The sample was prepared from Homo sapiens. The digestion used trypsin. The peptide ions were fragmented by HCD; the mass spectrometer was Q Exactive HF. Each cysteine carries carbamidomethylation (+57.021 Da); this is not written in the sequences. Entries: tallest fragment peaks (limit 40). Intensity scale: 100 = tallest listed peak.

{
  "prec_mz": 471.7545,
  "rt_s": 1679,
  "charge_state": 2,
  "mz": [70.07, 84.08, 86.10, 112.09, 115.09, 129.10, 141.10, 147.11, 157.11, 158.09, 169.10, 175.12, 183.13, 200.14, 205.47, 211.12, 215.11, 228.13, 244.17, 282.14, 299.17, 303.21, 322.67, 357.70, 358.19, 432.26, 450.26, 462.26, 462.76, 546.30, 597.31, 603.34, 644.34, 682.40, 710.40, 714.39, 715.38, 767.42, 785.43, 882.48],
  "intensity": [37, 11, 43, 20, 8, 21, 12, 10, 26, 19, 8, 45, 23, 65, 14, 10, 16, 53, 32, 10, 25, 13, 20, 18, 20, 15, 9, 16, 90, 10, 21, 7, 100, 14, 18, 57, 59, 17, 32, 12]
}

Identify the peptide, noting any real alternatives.
NLAPDEKR 0.99

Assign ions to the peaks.
175.12	y1 +R
303.21	y2 +K
432.26	y3 +E
644.34	y5 +PD
322.67	y5++
715.38	y6 +A
358.19	y6++
228.13	b2 +NL
299.17	b3 +A
157.11	y1-H2O
158.09	y1-NH3
282.14	b3-NH3
200.14	a2
141.10	internal-AP-CO
169.10	internal-AP
70.07	imm. P
84.08	imm. K-NH3
86.10	imm. L/I
112.09	imm. R-NH3

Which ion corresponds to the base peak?
The peak at m/z 644.34 belongs to y5, i.e. the last 5 residues (PDEKR), charge 1+.